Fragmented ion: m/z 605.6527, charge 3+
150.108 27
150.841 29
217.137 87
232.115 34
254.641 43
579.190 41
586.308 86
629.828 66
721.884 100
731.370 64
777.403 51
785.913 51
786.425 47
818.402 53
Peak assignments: 731.37 y7 | 818.40 y8 | 586.31 y11(2+) | 629.83 y12(2+) | 721.88 y14(2+) | 785.91 y15(2+) | 777.40 y15-NH3(2+) | 217.14 a2
Best hit: MLQAISPKQSPSSSPTR (90%)
Formula: C76H131N23O26S | Monoisotopic mass: 1813.9356 Da | Bond coverage: 6 of 16 | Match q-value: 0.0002 | From protein: Choline-phosphate cytidylyltransferase A (PCYT1A, P49585) | Location: 310-326 | Observed mass: 1813.936 Da | Order taken from the database: M1-L2, A4-I5, P7-Q9, P11-R17

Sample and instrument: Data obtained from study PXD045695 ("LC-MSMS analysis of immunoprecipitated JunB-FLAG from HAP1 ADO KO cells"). This sample is of Homo sapiens origin. Flag-Trap immunoprecipitation of JUNB-FLAG, on-bead reduction (DTT), alkylation (chloroacetamide), overnight Arg-C digestion, C18 desalting; nanoLC (Ultimate 3000, EASY-spray) coupled to Orbitrap Eclipse, label-free DDA. Sample details: strain: HAP1; material: cells; genotype: ADO knockout, transfected with JUNB-FLAG plasmid; health: chronic myelogenous leukemia derived cell line; treatment: non-targeting control siRNA; dose: 25 nM siRNA; medium: IMDM; extract: JUNB-FLAG immunoprecipitation (Flag-Trap), Arg-C digest. Precursors were fragmented using HCD; instrument: Orbitrap Eclipse.